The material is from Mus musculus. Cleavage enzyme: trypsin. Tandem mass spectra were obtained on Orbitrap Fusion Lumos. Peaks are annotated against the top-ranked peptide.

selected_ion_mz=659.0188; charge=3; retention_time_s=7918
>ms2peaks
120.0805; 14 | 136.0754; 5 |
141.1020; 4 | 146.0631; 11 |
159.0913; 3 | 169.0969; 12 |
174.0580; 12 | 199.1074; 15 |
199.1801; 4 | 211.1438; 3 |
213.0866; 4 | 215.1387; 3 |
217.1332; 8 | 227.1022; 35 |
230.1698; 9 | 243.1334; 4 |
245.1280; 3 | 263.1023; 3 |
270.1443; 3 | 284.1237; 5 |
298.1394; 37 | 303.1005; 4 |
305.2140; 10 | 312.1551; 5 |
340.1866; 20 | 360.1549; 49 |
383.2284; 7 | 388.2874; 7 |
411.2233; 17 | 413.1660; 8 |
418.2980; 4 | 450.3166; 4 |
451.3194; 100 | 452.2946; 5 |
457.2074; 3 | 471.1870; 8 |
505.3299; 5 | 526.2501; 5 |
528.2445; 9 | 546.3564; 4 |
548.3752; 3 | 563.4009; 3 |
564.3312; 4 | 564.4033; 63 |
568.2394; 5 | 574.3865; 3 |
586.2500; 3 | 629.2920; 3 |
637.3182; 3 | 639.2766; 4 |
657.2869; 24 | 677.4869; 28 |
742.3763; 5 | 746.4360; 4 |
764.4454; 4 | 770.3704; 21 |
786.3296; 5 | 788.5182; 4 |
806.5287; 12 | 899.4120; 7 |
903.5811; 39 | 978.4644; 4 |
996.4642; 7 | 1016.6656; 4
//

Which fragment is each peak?
y1 = 451.3194, y2 = 564.4033, y3 = 677.4869, y4 = 806.5287, y5 = 903.5811, y5 2+ = 452.2946, y6 = 1016.6656, b1 = 174.0580, b2 = 303.1005, y4-H2O = 788.5182, a1 = 146.0631, int PA-CO = 141.1020, int PA = 169.0969, int EP-CO = 199.1074, int LP = 211.1438, int DP = 213.0866, int EL-CO = 215.1387, int PF-CO = 217.1332, int EP = 227.1022, int EL = 243.1334, int PF = 245.1280, int FD = 263.1023, int DPA = 284.1237, int PAE = 298.1394, int ELP = 340.1866, int PFD = 360.1549, int PAEL = 411.2233, int DPAE = 413.1660, int PFDP = 457.2074, int PFDPA = 528.2445, int PAELPE = 637.3182, int PFDPAE = 657.2869, F immonium = 120.0805, whole tag = 305.2140

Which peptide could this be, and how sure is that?
[Acetyl]-MEPFDPAELPELLK[TMTpro]
Chance of being right: 0.99
Runners-up: nothing close

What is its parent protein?
DNA primase small subunit (Prim1, P20664), residues 1 to 14.

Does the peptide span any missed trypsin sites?
Zero missed sites.

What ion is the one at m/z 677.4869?
The peak at m/z 677.4869 comes from y3, that is, the last 3 residues (LLK), charge 1+.

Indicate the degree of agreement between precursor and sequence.
theoretical_mz=659.0188; error=+0.1 ppm.